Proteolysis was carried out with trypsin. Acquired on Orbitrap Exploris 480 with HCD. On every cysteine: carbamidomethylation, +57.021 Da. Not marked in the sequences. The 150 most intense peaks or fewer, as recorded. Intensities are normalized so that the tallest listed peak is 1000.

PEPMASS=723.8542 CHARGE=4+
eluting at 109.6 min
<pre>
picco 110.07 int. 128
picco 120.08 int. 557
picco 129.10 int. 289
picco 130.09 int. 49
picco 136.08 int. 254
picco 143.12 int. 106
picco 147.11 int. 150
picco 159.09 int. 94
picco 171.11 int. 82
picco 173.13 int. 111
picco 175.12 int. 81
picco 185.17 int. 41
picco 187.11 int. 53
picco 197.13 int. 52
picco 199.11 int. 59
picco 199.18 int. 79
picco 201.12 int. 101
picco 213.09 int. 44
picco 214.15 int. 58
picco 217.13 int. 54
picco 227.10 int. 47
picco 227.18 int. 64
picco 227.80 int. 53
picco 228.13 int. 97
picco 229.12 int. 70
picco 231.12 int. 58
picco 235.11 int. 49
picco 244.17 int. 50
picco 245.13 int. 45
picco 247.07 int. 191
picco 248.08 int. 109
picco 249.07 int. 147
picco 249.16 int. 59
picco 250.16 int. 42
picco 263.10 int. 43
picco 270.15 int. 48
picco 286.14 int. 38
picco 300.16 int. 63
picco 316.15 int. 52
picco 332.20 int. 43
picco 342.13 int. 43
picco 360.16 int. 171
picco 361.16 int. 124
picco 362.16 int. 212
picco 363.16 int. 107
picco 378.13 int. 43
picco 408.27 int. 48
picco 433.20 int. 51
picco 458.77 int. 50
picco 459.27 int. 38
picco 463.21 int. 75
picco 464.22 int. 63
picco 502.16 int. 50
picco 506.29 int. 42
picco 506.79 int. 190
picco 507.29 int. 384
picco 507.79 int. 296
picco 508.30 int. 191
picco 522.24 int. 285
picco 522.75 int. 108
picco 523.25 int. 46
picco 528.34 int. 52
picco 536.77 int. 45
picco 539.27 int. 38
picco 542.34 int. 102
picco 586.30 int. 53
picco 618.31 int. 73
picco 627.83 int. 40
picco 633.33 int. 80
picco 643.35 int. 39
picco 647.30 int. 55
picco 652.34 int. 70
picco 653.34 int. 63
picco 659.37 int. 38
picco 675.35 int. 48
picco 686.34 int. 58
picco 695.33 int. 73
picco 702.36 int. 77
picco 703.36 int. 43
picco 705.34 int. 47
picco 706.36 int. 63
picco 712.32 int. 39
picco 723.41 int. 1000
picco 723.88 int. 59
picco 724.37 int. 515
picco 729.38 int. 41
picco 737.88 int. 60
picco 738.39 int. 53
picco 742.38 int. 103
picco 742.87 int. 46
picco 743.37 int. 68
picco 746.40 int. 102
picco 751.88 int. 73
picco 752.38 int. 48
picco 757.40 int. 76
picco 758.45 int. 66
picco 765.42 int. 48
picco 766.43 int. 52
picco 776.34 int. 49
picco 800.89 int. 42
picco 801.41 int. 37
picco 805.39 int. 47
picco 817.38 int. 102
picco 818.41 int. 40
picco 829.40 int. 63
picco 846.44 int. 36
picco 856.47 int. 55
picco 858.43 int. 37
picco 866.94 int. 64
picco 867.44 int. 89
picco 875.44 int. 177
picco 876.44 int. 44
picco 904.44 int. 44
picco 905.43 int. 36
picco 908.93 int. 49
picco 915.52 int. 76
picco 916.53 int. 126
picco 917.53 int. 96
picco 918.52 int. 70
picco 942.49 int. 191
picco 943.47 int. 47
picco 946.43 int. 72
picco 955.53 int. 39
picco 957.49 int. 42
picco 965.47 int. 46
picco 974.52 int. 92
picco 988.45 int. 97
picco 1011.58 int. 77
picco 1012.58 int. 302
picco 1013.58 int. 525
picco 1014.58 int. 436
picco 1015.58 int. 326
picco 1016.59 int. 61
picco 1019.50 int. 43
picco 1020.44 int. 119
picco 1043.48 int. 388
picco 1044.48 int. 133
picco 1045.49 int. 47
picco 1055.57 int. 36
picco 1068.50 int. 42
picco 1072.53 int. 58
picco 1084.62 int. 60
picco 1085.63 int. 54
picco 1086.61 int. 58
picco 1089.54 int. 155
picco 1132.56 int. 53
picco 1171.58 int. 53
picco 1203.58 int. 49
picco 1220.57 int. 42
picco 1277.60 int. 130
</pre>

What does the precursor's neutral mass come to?
Evaluating 4 × (m/z − 1.00728) gives 2891.388 Da.

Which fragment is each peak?
120.08: immonium F
129.10: y1-H2O
130.09: y1-NH3
147.11: y1
185.17: a2
342.13: internal PED
502.16: internal PEDC
522.24: y9^2
522.75: y9^2+i
523.25: y9^2+2i
536.77: b9^2
542.34: y5
586.30: b10^2
686.34: b12-H2O^2
695.33: b12^2
702.36: y6
742.38: b6
751.88: b13^2
752.38: b13^2+i
801.41: a7
817.38: y7
829.40: b7
866.94: b15-H2O^2
867.44: b15-H2O^2+i
946.43: y8
965.47: b17-NH3^2
1043.48: y9
1044.48: y9+i
1045.49: y9+2i
1072.53: b9
1171.58: b10

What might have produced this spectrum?
VLREEDSKDVMSLFTVPEDCPIGQK
Confidence: almost certain, 99%
Next best: none close
Apparently also in the isolation window: VAGMDVELTVEER (2+, m/z 724.36): b2 171.11, y1 175.12, b3 228.13, y6 746.40, y7 875.44, y8 974.52, y9 1089.54, y11 1277.60